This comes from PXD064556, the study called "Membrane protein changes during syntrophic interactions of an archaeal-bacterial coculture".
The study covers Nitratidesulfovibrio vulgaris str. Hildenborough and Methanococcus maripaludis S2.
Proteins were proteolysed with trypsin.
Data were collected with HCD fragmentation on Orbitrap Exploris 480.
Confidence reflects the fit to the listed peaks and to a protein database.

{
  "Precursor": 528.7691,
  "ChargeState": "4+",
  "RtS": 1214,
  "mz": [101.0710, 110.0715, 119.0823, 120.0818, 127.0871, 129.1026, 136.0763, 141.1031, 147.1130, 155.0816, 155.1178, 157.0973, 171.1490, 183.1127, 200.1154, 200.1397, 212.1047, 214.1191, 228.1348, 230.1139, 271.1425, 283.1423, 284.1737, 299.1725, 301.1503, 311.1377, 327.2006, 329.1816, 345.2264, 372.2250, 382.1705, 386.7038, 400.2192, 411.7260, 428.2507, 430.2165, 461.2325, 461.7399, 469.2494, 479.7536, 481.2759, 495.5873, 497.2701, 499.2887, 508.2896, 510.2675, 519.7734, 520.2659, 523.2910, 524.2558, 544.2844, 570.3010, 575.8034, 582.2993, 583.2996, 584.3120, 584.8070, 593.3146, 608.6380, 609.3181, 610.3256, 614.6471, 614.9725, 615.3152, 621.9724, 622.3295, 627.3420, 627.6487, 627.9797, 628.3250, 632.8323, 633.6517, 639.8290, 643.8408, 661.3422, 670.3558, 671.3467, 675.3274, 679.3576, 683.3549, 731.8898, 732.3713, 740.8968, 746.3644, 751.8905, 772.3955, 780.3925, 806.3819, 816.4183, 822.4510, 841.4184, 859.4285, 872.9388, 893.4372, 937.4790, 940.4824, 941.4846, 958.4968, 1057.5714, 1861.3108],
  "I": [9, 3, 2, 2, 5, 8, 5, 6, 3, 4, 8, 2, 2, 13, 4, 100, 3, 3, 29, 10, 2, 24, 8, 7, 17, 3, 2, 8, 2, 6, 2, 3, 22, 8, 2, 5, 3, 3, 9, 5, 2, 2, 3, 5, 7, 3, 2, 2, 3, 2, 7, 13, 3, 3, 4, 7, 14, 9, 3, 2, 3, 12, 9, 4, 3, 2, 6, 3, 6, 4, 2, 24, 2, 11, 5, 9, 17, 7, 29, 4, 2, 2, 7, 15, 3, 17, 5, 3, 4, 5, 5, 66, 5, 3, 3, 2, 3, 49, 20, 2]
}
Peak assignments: {"345.2264": "y3", "508.2896": "y4", "822.4510": "y7", "411.7260": "y7++", "937.4790": "y8", "469.2494": "y8++", "583.2996": "y10++", "632.8323": "y11++", "683.3549": "y12++", "751.8905": "y13++", "780.3925": "y14++", "544.2844": "y15+++", "872.9388": "y16++", "582.2993": "y16+++", "614.6471": "y17+++", "633.6517": "y18+++", "214.1191": "b3", "271.1425": "b4", "510.2675": "y9-NH3++", "110.0715": "imm. H", "136.0763": "imm. Y"}
Top hit: GGVGPNAGHTVEVDGEKYGIR
Probability: 0.90
Close rivals: -
Formula: C90H142N28O31; Calculated mass: 2111.0396 Da; Explained intensity: 14%; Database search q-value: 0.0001; Protein match: Adenylosuccinate synthetase (purA, Q6LXC0); Organism: Methanococcus maripaludis; Residues the ladder does not order: G1-V3, E12-V13, G15-K17, G19-R21
Probably co-isolated: NIATQVVSTTTGQHK, 3+, precursor 528.95. Ions: y1 147.1130, b2 228.1348, y2 284.1737, b3 299.1725, b4 400.2192, y5 570.3010, y6 671.3467, y7 772.3955, y8 859.4285, y9 958.4968, y10 1057.5714